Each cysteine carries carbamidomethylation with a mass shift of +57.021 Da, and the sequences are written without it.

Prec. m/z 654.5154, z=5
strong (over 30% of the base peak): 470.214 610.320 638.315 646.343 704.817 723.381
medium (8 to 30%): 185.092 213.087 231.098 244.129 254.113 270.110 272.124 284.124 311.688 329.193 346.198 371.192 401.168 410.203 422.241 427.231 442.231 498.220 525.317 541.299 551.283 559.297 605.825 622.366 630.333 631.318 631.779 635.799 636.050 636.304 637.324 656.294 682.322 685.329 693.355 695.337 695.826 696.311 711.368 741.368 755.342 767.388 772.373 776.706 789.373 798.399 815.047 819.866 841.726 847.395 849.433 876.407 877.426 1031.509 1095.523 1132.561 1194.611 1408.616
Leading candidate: VPTTAASTPDAVDKYLETPGDENEHAHFQK (fairly confident)
Molecular formula: C142H214N38O51
Calculated mass: 3267.5320 Da
Error: +2.6 ppm
Share of listed intensity explained: 46%
Backbone bonds with an ion: 13 of 29
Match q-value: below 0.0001
Taxon: Mus musculus
Observed mass: 3267.541 Da
Fragment assignments:
y3 422.24
y4 559.30
y5 630.33
y6 767.39
y11(2+) 656.29
y12 1408.62
y12(2+) 704.82
y12(3+) 470.21
y13(2+) 755.34
y14(2+) 819.87
y15(2+) 876.41
y20(3+) 776.71
y21(3+) 815.05
y22(3+) 847.40
b6 541.30
y12-NH3(2+) 696.31
b7-H2O 610.32
b8-H2O 711.37
int(TAA) 244.13
int(PGD) 270.11
int(PDA) 284.12
int(PTTA) 371.19
int(STPD) 401.17
int(PTTAA) 442.23
int(PDAVD) 498.22

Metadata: Organism: Mus musculus. Recorded for this sample: strain: C57; material: sensorimotor cortex homogenate; treatment: alpha-synuclein preformed fibrils; time: 3 months post-injection; extract: phosphopeptide enrichment (PolyMAC). For digestion, trypsin was used. The spectra come from Orbitrap Fusion Lumos, and fragmentation was by HCD.